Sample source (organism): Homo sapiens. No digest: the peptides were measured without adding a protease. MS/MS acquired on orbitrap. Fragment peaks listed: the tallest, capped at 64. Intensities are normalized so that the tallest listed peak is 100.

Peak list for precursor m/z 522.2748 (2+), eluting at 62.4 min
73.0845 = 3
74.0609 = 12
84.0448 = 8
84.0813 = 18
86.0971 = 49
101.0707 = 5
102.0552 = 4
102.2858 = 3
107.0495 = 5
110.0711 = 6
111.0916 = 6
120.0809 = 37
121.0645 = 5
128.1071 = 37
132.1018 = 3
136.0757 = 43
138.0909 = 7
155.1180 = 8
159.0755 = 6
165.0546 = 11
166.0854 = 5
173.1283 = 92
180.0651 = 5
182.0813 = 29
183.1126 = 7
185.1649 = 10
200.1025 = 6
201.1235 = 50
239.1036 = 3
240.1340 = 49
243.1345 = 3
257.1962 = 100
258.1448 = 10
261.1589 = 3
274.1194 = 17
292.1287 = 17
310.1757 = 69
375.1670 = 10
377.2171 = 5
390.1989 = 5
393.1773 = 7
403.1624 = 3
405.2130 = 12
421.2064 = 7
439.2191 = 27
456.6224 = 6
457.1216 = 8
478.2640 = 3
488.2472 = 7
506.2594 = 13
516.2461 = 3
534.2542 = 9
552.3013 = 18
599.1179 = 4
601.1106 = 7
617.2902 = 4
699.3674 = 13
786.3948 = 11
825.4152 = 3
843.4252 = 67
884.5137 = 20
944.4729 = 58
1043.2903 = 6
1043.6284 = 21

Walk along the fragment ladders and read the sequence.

The precursor has m/z 522.2748 and charge 2+, which gives a neutral mass of 1042.535 Da.

y series (read from the C-terminus; start 19.018, water plus a proton):
y1 182.0813: +163.0635 = Y
y2 310.1757: +128.0944 = K
y3 439.2191: +129.0434 = E
y4 552.3013: +113.0822 = L/I
y5 699.3674: +147.0661 = F
y7 843.4252: +144.0578 = maybe G + S; order not shown
y8 944.4729: +101.0477 = T
From the final y ion to the full peptide (MH+): 99.07 = V

b series, read from the N-terminus, beginning at a proton (1.007):
b2 201.1235: +200.1162 = maybe L/I + S, or T + V; order not shown
b3 258.1448: +57.0213 = G

Joining the ladders at b 258.1448 and y 699.3674: 87.04 = S

Assigned peptide VTGSFIEKY, theoretical mass 1042.534 Da. The steps do not tell L from I, so the letters chosen there are not shown by the ladders.

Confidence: confident, 99%
Annotated peaks: 74.0609 immonium T, 84.0448 immonium E-H2O, 84.0813 immonium K-NH3, 86.0971 immonium L/I, 102.0552 immonium E, 120.0809 immonium F, 136.0757 immonium Y, 159.0755 int(TG), 173.1283 a2, 182.0813 y1, 183.1126 b2-H2O, 201.1235 b2, 240.1340 b3-H2O, 243.1345 int(IE), 258.1448 b3, 261.1589 int(FI), 274.1194 int(GSF-H2O), 292.1287 int(GSF), 310.1757 y2, 393.1773 int(TGSF), 405.2130 int(GSFI), 421.2064 y3-H2O, 439.2191 y3, 552.3013 y4, 699.3674 y5, 825.4152 y7-H2O, 843.4252 y7, 944.4729 y8